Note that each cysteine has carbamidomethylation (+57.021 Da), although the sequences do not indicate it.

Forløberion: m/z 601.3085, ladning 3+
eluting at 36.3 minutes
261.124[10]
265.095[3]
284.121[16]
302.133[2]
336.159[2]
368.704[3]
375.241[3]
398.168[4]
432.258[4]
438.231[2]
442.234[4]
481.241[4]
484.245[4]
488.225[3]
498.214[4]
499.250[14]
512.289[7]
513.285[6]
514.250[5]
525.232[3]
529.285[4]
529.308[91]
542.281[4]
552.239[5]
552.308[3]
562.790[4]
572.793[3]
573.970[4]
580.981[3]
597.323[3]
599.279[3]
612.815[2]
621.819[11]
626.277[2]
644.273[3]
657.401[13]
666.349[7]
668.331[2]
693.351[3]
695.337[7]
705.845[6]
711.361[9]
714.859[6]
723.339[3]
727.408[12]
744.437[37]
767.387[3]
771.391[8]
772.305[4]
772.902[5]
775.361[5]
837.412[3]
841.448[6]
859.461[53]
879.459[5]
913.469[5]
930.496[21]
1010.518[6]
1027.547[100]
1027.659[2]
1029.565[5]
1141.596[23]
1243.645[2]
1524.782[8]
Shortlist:
* LM(+15.99)LGETNPADSKPGSIR	99%
Elemental formula: C75H128N22O27S
Calculated mass: 1800.9040 Da
Observed mass: 1800.904 Da
Residues the ladder does not order: L1-M2, G4-E5, S15-R17
Identified fragments: 375.241 -> y3, 432.258 -> y4, 529.308 -> y5, 657.401 -> y6, 744.437 -> y7, 859.461 -> y8, 930.496 -> y9, 1027.547 -> y10, 1141.596 -> y11, 621.819 -> y12(2+), 714.859 -> y14(2+), 771.391 -> y15(2+), 261.124 -> b2, 775.361 -> b7, 512.289 -> y5-NH3, 727.408 -> y7-NH3, 841.448 -> y8-H2O, 913.469 -> y9-NH3, 1010.518 -> y10-NH3, 562.790 -> y11-NH3(2+), 612.815 -> y12-H2O(2+), 1524.782 -> y15-NH3, 597.323 -> b6-CH4SO, 711.361 -> b7-CH4SO, 879.459 -> b9-CH4SO, 705.845 -> b14-NH3(2+), 284.121 -> int PAD, 398.168 -> int NPAD, 499.250 -> int PADSK

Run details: The sample was digested using trypsin. Note that the instrument was timsTOF Pro.